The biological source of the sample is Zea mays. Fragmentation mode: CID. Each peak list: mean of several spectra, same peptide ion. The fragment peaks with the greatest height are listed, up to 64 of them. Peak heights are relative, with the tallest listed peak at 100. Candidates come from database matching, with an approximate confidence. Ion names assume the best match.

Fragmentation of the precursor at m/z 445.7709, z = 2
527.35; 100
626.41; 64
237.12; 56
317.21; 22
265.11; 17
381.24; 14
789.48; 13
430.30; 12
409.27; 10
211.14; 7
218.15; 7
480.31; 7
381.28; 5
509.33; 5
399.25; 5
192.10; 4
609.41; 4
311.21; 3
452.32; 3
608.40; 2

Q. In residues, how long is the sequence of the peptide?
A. 8 residues long.

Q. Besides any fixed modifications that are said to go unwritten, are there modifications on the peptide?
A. No modification to report.

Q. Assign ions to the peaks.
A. {"y2 +AK": 218.15, "y3 +V": 317.21, "y4 +L": 430.30, "y5 +P": 527.35, "y6 +V": 626.41, "y7 +Y": 789.48, "b2 +TY": 265.11, "a2": 237.12, "internal PL": 211.14, "internal PLVA": 381.24, "internal VPLV": 409.27}

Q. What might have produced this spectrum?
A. TYVPLVAK (99%)